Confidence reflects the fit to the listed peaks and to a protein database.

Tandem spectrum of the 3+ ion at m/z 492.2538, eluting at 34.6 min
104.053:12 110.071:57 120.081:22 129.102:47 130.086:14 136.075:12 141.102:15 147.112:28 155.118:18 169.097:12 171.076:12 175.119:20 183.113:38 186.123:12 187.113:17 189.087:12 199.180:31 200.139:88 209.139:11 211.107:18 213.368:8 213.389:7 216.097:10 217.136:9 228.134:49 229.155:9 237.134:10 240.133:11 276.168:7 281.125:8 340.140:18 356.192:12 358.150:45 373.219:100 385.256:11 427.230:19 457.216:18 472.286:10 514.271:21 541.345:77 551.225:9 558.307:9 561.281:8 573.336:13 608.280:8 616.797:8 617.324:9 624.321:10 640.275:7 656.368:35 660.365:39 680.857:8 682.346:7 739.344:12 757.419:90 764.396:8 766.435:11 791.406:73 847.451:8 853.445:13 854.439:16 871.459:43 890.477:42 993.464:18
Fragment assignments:
- 175.119: y1 +R
- 276.168: y2 +T
- 373.219: y3 +P
- 187.113: y3++
- 472.286: y4 +V
- 573.336: y5 +T
- 660.365: y6 +S
- 791.406: y7 +M
- 890.477: y8 +V
- 514.271: y9++ +H
- 680.857: y12++ +LGY
- 228.134: b2 +NL
- 356.192: y3-NH3
- 211.107: b2-NH3
- 200.139: a2
- 171.076: int ST-H2O
- 189.087: int ST
- 209.139: int HV-CO
- 237.134: int HV
- 358.150: int GYH
- 457.216: int GYHV
- 104.053: immonium M
- 110.071: immonium H
- 136.075: immonium Y
Call: NLGYHVMSTVPTR
Reliability: near certain
Other contenders: none found
Intensity explained: 48%
Backbone bonds with an ion: 11 of 12
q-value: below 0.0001
Order not fixed by the main ion series: G3-Y4
Probably mixed in: INTDGVRPL (2+, m/z 492.78): y2 229.155, y3 385.256, y5 541.345, y6 656.368, y7 757.419, y8 871.459

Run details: The analysed material came from Maribacter sp. MAR_2009_72. Recorded for this sample: strain: MAR_2009_72 (DSM 29384); material: cells; medium: HaHa_100V with 0.3 g/L casamino acids; treatment: galactose; dose: 2 g/L; time: harvest at OD600 0.25. Protease used: trypsin. Which instrument and fragmentation? Q Exactive HF and HCD.